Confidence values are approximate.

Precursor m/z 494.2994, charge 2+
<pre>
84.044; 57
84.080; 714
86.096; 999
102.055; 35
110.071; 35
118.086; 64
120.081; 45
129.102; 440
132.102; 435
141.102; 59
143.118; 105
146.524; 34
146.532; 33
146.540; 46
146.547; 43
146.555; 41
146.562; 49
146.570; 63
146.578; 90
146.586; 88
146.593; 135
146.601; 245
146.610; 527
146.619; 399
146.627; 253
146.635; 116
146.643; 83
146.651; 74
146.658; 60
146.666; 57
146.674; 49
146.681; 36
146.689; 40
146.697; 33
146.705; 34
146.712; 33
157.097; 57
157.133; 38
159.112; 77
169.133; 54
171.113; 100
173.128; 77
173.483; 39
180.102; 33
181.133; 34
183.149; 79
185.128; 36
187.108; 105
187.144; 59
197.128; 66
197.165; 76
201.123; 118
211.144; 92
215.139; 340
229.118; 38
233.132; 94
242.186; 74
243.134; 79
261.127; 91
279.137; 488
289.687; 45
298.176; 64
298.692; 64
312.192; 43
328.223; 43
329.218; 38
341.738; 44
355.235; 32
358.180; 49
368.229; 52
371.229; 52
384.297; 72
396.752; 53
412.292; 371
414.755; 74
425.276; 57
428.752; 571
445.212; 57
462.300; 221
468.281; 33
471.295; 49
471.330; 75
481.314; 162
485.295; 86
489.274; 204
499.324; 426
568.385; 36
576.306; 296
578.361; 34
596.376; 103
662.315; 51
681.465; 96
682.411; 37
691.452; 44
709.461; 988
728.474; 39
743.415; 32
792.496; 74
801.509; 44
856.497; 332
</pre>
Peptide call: KLGISPLM(+15.99)L, probability 0.99
Modifications: oxidation on M8
Elemental formula: C45H82N10O12S
Explained intensity: 63%
Backbone bonds with an ion: 6 of 8
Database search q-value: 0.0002
Neutral mass: 986.584 Da
Order not shown by the fragments: K1-L2, G3-I4
Peak identities:
132.102,y1
279.137,y2
489.274,y4
576.306,y5
242.186,b2
412.292,b4
499.324,b5
596.376,b6
298.692,b6++
709.461,b7
355.235,b7++
856.497,b8
428.752,b8++
215.139,y2-CH4SO
261.127,y2-H2O
328.223,y3-CH4SO
425.276,y4-CH4SO
682.411,y7-CH4SO
481.314,b5-H2O
578.361,b6-H2O
289.687,b6-H2O++
691.452,b7-H2O
792.496,b8-CH4SO
384.297,a4
471.330,a5
568.385,a6
681.465,a7
462.300,parent-CH4SO++
485.295,parent-H2O++
143.118,int. LG-CO
171.113,int. LG
173.128,int. IS-CO
183.149,int. PL-CO
201.123,int. IS
211.144,int. PL
298.176,int. ISP
358.180,int. PLM(+15.99)
371.229,int. LGIS
445.212,int. SPLM(+15.99)
84.080,imm K-NH3
86.096,imm L/I

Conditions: The analysed material came from Homo sapiens. No protease was used to prepare these peptides. Acquired on Orbitrap Fusion with HCD.